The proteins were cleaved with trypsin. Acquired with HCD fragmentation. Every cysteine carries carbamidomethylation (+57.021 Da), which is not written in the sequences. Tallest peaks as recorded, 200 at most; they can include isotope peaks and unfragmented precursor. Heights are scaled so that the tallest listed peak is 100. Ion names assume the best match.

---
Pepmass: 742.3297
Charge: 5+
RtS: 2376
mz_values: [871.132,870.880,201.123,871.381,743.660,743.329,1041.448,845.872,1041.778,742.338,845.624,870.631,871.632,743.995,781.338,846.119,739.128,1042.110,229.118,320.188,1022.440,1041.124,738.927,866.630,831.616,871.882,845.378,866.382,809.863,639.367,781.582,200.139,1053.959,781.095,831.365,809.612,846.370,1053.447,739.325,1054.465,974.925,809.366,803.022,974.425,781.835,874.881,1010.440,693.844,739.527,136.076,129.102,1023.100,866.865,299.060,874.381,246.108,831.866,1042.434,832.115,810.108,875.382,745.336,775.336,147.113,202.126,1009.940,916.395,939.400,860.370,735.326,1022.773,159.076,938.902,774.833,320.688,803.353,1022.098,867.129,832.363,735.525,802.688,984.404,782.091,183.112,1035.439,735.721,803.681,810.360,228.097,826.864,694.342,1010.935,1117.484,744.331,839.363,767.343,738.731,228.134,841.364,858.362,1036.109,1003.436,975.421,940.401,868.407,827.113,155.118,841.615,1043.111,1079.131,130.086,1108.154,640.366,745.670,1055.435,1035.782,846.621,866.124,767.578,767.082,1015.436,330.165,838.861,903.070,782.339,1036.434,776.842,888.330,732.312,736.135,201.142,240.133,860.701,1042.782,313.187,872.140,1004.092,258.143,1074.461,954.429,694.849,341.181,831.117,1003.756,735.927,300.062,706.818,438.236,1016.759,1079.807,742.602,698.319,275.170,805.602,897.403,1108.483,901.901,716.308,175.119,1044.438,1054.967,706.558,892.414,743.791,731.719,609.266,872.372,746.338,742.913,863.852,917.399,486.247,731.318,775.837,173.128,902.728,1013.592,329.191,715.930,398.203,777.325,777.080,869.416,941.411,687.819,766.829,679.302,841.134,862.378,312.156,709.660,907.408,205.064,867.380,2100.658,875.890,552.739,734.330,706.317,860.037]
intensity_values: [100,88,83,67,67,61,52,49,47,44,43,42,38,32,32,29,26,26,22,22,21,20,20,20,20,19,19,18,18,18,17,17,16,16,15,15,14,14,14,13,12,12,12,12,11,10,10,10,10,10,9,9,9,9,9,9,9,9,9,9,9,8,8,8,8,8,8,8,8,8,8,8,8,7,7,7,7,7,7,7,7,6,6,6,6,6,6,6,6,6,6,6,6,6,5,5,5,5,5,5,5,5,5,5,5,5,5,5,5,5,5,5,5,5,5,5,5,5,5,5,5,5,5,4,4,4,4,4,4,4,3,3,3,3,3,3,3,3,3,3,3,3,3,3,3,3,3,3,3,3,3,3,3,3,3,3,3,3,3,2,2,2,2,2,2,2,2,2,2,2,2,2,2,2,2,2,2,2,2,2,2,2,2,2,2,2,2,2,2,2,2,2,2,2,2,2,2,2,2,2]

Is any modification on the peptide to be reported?
Yes. Modification entry: deamidation on N1.

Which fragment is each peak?
  147.113 y1 +K
  275.170 y2 +Q
  438.236 y3 +Y
  774.833 y12++
  838.861 y13++ +Q
  874.381 y14++ +A
  938.902 y15++ +E
  974.425 y16++ +A
  1009.940 y17++ +A
  1053.447 y18++ +S
  745.336 y19+++ +K
  802.688 y21+++ +GD
  860.037 y23+++ +GD
  902.728 y24+++ +K
  1022.098 y28+++
  1041.124 y29+++ +G
  229.118 b2 +N(deam)L
  330.165 b3 +T
  845.378 b18++
  907.408 b28+++
  129.102 y1-H2O
  130.086 y1-NH3
  258.143 y2-NH3
  841.364 y6-H2O
  1044.438 y18-H2O++
  312.156 b3-H2O
  201.123 a2
  738.731 p-H2O^5
  738.927 p-NH3^5
  228.097 internal-TGS-H2O
  228.134 internal-LGG
  246.108 internal-TGS
  136.076 Y immonium
  202.126 a2 iso1
  739.128 p-NH3^5 iso1
  739.325 p-NH3^5 iso2
  739.527 p-NH3^5 iso3
  745.670 y19+++ iso1
  775.336 y12++ iso1
  775.837 y12++ iso2
  803.022 y21+++ iso1
  803.353 y21+++ iso2
  803.681 y21+++ iso3
  839.363 y13++ iso1
  874.881 y14++ iso1
  875.382 y14++ iso2
  875.890 y14++ iso3
  903.070 y24+++ iso1
  939.400 y15++ iso1
  974.925 y16++ iso1
  975.421 y16++ iso2
  1010.440 y17++ iso1
  1010.935 y17++ iso2
  1022.440 y28+++ iso1
  1022.773 y28+++ iso2
  1023.100 y28+++ iso3

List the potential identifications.
#1 N(deam)LTGSLGGGEDKGDGDKSAAEAQGMSREEYEEYQK (very high, 99%)

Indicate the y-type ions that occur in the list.
y1, y2, y3, y12, y13, y14, y15, y16, y17, y18, y19, y21, y23, y24, y28 and y29.

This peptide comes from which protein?
Complexin-3 (CPLX3, Q8WVH0), residues 15 to 49.

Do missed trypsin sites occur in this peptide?
3, C-terminal to K12, K17 and R27.

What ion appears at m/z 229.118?
The signal at m/z 229.118 is annotated b2: the first 2 residues (NL), charge 1+.